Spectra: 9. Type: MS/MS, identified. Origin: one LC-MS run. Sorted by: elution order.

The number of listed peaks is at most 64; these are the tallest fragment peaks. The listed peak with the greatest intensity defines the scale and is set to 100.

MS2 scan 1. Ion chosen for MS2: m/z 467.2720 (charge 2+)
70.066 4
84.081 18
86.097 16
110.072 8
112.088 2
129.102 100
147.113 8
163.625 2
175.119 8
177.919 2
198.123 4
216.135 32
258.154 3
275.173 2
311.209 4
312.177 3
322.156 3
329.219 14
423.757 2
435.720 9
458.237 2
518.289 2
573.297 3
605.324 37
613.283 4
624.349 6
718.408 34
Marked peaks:
84.08: immonium K-NH3
86.10: immonium L/I
129.10: y1-H2O
147.11: y1
198.12: b2-H2O
216.14: b2
275.17: y3
311.21: b3-H2O
329.22: b3
423.76: y9++
518.29: y6
605.32: y7
718.41: y8
Sequences that fit:
#1 SKISATAGAK	99%
Mods: none | Molecular formula: C39H72N12O14 | Precursor mass error: +0.4 ppm | Protein's organism: Nasonia vitripennis | Order taken from the database: A5-A7, G8-A9

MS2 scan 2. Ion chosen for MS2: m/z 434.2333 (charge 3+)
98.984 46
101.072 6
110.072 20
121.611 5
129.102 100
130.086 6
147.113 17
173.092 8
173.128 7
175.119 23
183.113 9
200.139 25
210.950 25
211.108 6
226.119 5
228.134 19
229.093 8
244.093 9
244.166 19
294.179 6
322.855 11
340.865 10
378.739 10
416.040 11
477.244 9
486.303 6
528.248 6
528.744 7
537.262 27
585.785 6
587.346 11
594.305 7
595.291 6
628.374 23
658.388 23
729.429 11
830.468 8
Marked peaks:
129.10: y1-H2O
130.09: y1-NH3
147.11: y1
200.14: a2
211.11: b2-NH3
228.13: b2
244.17: y2
294.18: y5++
486.30: y4
585.79: y11-NH3++
587.35: y5
594.31: y11++
658.39: y6
729.43: y7
830.47: y8
Sequences that fit:
#1 LNNETAATNKPK	99%
Mods: none | Molecular formula: C54H93N17O20 | Precursor mass error: -0.2 ppm | Protein's organism: Nasonia vitripennis | Order taken from the database: N3-E4, N9-K10

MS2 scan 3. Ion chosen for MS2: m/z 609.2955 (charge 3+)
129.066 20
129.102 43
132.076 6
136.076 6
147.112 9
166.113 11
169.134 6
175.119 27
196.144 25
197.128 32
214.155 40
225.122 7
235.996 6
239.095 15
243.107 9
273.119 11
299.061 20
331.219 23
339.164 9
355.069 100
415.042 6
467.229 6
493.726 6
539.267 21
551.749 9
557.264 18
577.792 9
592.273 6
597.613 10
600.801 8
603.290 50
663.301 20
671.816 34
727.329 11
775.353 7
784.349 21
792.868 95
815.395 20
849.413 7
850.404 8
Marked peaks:
129.07: internal GA
166.11: y2++
175.12: y1
214.16: a2
225.12: b2-NH3
243.11: internal NQ
331.22: y2
339.16: b3-NH3
467.23: b4-NH3
557.26: y9++
603.29: precursor-H2O+++
663.30: y11-NH3++
671.82: y11++
727.33: y12-NH3++
784.35: y13-NH3++
792.87: y13++
849.41: y14++
Sequences that fit:
#1 QINQQTGAHC[+57.0215]ELDRR	90%
Mods: carbamidomethylation on C10 | Molecular formula: C72H120N28O26S | Precursor mass error: -0.1 ppm | Order taken from the database: N3-Q4, Q5-T6, G7-D13

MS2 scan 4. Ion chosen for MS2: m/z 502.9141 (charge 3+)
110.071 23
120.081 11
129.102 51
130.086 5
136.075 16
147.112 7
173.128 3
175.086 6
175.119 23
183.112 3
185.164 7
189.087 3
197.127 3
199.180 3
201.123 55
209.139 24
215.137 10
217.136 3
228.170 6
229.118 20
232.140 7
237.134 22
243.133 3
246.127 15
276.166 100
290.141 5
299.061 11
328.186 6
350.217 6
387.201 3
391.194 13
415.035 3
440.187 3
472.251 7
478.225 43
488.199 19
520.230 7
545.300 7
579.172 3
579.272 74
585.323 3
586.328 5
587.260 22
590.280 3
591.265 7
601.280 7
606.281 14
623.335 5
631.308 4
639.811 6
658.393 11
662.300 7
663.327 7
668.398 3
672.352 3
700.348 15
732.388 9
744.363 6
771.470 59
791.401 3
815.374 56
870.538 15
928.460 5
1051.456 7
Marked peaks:
175.12: y1
189.09: internal TS
197.13: internal IT-H2O
201.12: a2
215.14: internal IT
228.17: internal VK
229.12: b2
276.17: y2
290.14: y5++
328.19: b3
391.19: y3
478.23: y4
488.20: internal KEDD
579.27: y5
585.32: b5
590.28: y10++
639.81: y11++
672.35: a6
700.35: b6
815.37: b7
928.46: b8
1051.46: y9
Sequences that fit:
#1 DIVKEDDITSDTR	99%
Mods: none | Molecular formula: C61H103N17O27 | Precursor mass error: -0.3 ppm | Order taken from the database: D1-I2

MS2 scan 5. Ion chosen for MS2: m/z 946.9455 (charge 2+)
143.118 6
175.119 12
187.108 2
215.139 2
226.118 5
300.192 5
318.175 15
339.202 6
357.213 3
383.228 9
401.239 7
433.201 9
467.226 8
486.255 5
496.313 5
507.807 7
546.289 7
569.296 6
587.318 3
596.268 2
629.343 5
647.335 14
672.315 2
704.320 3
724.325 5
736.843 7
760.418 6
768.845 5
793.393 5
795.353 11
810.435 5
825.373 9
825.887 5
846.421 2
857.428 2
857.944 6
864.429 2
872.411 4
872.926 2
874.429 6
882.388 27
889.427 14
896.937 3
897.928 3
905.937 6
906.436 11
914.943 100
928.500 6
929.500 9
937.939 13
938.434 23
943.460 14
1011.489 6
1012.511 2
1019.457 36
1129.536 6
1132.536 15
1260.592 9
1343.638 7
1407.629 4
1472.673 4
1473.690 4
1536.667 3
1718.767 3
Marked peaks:
175.12: y1
226.12: b2-H2O
339.20: b3-H2O
357.21: b3
467.23: y3
486.26: b4
596.27: y4
672.32: y11-CH4SO++
704.32: y11++
724.33: y5
736.84: y12-CH4SO++
768.85: y12++
795.35: y6
810.44: b7-CH4SO
825.37: y13++
857.43: y14-CH4SO++
874.43: b7
882.39: y7
889.43: y14++
914.94: precursor-CH4SO++
937.94: precursor-H2O++
938.43: precursor-NH3++
1011.49: b8
1019.46: y8
1132.54: y9
1260.59: y10
1343.64: y11-CH4SO
1407.63: y11
1472.67: y12-CH4SO
1536.67: y12
1718.77: b14
Sequences that fit:
#1 DKLEM[+15.9949]QLHSAQEYER	99%
Mods: oxidation on M5 | Molecular formula: C79H125N23O29S | Precursor mass error: +1.6 ppm | Order taken from the database: Y13-E14

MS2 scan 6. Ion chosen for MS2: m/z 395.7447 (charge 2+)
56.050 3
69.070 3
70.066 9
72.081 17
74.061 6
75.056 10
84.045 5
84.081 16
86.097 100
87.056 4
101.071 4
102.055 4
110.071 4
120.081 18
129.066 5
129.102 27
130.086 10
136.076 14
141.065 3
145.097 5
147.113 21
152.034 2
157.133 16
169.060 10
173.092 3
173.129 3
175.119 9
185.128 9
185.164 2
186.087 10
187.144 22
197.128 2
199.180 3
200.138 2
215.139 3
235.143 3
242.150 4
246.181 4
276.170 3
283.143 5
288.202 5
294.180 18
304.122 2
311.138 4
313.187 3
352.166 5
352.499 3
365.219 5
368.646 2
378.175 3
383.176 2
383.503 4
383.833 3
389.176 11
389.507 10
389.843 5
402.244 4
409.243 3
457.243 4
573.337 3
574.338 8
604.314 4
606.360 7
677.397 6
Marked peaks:
84.08: immonium K-NH3
86.10: immonium L/I
101.07: internal AG-CO
120.08: immonium F
129.07: internal AG
129.10: y1-H2O
130.09: y1-NH3
147.11: y1
157.13: a2
185.13: b2
242.15: b3
276.17: y2-H2O
294.18: y2
313.19: b4
365.22: y3
606.36: y6
677.40: y7
Sequences that fit:
#1 IAGAIAFK	99%
Mods: none | Molecular formula: C38H63N9O9 | Precursor mass error: -0.0 ppm | Protein's organism: Nasonia vitripennis | Order taken from the database: none

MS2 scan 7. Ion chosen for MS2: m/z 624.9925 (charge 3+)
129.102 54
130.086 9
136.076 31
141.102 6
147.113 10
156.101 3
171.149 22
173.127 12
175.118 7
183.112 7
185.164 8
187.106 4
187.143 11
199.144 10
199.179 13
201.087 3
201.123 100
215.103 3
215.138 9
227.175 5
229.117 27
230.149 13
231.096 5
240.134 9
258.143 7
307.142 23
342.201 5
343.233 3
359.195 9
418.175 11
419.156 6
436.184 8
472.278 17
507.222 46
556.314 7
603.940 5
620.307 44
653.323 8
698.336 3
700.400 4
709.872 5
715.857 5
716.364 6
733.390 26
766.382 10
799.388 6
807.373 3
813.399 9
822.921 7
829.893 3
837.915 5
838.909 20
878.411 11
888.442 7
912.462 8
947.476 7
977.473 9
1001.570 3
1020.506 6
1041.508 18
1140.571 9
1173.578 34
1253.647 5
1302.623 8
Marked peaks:
129.10: y1-H2O
130.09: y1-NH3
147.11: y1
187.11: internal DV-CO
187.14: internal IT-CO
199.18: internal II-CO
201.09: internal AE
201.12: a2
215.10: internal DV
215.14: internal IT
227.18: internal II
229.12: b2
230.15: internal TK
240.13: internal KE-H2O
258.14: internal KE
307.14: y2
342.20: b3
343.23: internal ITK
418.18: y3-H2O
419.16: y3-NH3
436.18: y3
472.28: internal ITKE
507.22: y4
620.31: y5
715.86: y12++
716.36: y6-NH3
733.39: y6
766.38: y13++
822.92: y14++
947.48: y8
1041.51: b9
1140.57: b10
1173.58: y10
1253.65: b11
1302.62: y11
Sequences that fit:
#1 DIITKEPEDVLIAEC[+57.0215]K	99%
Mods: carbamidomethylation on C15 | Molecular formula: C81H137N19O29S | Precursor mass error: +0.3 ppm | Protein's organism: Nasonia vitripennis | Order taken from the database: D1-I2, P7-E8

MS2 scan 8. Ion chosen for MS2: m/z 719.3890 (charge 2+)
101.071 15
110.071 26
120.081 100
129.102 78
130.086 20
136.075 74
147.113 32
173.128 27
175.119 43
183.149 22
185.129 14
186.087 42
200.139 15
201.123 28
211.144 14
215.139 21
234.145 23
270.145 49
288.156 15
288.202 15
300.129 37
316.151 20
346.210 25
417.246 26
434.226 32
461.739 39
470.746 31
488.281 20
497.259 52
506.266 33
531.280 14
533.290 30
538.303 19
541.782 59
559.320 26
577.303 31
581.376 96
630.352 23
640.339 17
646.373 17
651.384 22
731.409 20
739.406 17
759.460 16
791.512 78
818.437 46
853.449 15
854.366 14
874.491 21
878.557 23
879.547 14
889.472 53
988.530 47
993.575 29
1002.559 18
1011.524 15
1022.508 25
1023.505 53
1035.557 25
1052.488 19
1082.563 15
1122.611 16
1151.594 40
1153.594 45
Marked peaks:
175.12: y1
288.16: a3
288.20: y2
316.15: b3
488.28: y9-H2O++
581.38: y5
791.51: y7
878.56: y8
993.58: y9
1122.61: y10
Sequences that fit:
#1 SDIEDSPIPPVLR	90%
Mods: none | Molecular formula: C63H104N16O22 | Precursor mass error: +8.6 ppm | Protein's organism: Nasonia vitripennis | Order taken from the database: S1-I3, P7-I8, P9-V11
Further peaks fit a co-eluting peptide: SSLYNDLLVAESK (2+, m/z 719.87): y1 147.11, y2 234.15, y4 434.23, y5 533.29, y6 646.37, y7 759.46, y8 874.49, y9 988.53, y10 1151.59

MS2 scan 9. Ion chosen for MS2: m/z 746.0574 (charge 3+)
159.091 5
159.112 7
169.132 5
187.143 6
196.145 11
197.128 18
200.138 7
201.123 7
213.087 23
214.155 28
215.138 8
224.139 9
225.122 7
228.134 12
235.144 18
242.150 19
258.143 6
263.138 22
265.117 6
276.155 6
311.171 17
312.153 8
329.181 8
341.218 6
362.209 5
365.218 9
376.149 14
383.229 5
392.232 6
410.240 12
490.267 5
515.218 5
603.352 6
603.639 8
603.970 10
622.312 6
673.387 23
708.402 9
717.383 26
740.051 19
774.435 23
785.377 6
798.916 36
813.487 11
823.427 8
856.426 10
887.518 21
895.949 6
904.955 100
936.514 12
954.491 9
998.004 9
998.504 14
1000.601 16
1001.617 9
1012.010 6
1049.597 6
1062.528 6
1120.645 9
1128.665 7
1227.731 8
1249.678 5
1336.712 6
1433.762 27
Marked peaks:
169.13: internal VP-CO
197.13: internal VP
201.12: internal LS
213.09: internal PD
214.16: a2
224.14: b2-H2O
225.12: b2-NH3
242.15: b2
258.14: y2-H2O
276.16: y2
311.17: b3-H2O
312.15: b3-NH3
329.18: b3
376.15: internal PDY
410.24: b4-H2O
622.31: b6-H2O
708.40: y5
717.38: y12++
740.05: precursor-H2O+++
785.38: b7-H2O
798.92: y13++
823.43: y6
856.43: y14++
895.95: y15-H2O++
904.96: y15++
936.51: y7
954.49: y16++
998.00: y17++
998.50: y17++ 13C
1049.60: y8
1120.65: y9
1249.68: y10
1336.71: y11
1433.76: y12
Sequences that fit:
#1 QLSVPDYPSEAILDRYIEK	99%
Mods: none | Molecular formula: C101H158N24O33 | Precursor mass error: +3.6 ppm | Protein's organism: Nasonia vitripennis | Order taken from the database: Q1-L2, R15-I17, E18-K19

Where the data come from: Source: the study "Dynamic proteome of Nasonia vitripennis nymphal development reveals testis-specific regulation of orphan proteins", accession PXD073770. Sample from Nasonia vitripennis. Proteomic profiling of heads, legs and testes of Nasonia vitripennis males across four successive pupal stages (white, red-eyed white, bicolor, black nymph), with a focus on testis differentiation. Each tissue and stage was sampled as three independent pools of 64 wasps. Protease: trypsin. Mass spectrometer: Q Exactive HF.